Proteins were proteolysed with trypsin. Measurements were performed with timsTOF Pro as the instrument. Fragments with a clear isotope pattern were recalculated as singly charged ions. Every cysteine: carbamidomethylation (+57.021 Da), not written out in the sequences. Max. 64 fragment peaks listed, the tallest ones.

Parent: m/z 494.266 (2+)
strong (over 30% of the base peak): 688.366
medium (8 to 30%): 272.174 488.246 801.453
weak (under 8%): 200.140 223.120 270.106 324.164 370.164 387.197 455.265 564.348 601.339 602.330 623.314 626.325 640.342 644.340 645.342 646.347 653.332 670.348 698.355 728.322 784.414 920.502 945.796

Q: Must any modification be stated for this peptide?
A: No, none.

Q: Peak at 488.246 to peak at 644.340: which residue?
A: The residue mass of arginine (R) is 156.101, which matches the gap of 156.094.

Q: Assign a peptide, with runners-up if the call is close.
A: WLSTRPEV
How sure: 99%

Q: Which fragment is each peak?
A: [(601.34, "y5"), (688.37, "y6"), (801.45, "y7"), (387.20, "b3"), (488.25, "b4"), (644.34, "b5"), (670.35, "y6-H2O"), (784.41, "y7-NH3"), (272.17, "a2")]